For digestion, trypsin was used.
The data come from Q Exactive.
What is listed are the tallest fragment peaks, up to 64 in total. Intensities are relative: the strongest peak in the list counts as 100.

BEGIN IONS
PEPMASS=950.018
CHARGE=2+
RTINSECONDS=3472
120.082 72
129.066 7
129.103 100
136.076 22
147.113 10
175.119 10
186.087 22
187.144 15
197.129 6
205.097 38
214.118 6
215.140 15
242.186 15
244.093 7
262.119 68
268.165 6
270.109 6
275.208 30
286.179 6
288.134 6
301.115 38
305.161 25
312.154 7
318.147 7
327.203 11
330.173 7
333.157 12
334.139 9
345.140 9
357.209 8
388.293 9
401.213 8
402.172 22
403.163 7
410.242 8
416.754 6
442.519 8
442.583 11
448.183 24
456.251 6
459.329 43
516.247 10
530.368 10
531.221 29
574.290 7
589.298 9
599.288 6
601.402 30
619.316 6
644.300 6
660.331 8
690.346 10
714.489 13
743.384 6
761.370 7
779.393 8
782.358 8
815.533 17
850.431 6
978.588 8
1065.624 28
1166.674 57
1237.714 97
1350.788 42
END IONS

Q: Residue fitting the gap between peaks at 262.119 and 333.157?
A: A residue mass of 71.037, that of alanine (A), matches the observed gap of 71.038.

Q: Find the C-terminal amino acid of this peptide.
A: K, lysine.

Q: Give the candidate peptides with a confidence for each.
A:
1) FGGADTLATSYTLAAALKK | very strong

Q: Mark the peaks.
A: 129.103 y1-H2O; 1237.714 y12; 120.082 imm F; 262.119 b3; 1166.674 y11; 459.329 y4; 1350.788 y13; 301.115 int(GGAD); 205.097 b2; 601.402 y6; 275.208 y2; 531.221 b6-H2O; 1065.624 y10; 305.161 a4; 448.183 b5; 186.087 int(GGA); 136.076 imm Y; 815.533 y8; 187.144 int(TL-CO); 215.140 int(TL); 242.186 int(LK); 714.489 y7; 333.157 b4; 327.203 int(LAAA); 147.113 y1; 530.368 y5; 345.140 int(GADT); 388.293 y3; 978.588 y9; 129.066 int(GA); 244.093 int(GAD); 197.129 int(TL-H2O); 644.300 b7-H2O; 214.118 int(AAA)

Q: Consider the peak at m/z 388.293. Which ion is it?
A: The annotation at m/z 388.293 is y3, which stands for the last 3 residues (LKK), charge 1+.

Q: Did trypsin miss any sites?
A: Cleavage was missed after K18, for a total of 1.